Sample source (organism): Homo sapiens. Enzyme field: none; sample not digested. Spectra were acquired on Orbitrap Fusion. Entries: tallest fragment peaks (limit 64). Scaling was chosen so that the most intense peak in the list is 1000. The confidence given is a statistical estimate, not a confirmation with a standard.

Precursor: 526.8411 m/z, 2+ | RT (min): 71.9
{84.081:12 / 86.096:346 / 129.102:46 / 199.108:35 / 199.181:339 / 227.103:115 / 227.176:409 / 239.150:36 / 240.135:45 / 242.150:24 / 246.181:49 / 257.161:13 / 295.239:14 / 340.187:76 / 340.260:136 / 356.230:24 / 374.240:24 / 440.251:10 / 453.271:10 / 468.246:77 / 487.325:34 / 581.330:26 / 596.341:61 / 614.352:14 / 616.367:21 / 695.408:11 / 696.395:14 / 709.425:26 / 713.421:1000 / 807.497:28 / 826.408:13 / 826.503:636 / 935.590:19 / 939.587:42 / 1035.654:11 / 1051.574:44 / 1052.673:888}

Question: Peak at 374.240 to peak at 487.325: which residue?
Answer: The separation is 113.085, consistent with leucine or isoleucine (L/I) at residue mass 113.084.

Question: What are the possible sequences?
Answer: IIIPEIQKV, probability 99%

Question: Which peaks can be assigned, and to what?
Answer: 246.181 = y2, 374.240 = y3, 487.325 = y4, 616.367 = y5, 713.421 = y6, 826.503 = y7, 939.587 = y8, 227.176 = b2, 340.260 = b3, 807.497 = b7, 935.590 = b8, 356.230 = y3-H2O, 695.408 = y6-H2O, 696.395 = y6-NH3, 199.181 = a2, 1052.673 = parent, 199.108 = PE-CO internal, 227.103 = PE internal, 242.150 = IQ internal, 257.161 = QK internal, 340.187 = IPE internal, 453.271 = IIPE internal, 468.246 = PEIQ internal, 596.341 = PEIQK internal, 84.081 = imm(K-NH3), 86.096 = imm(L/I)

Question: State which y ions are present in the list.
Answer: y2, y3, y4, y5, y6, y7 and y8.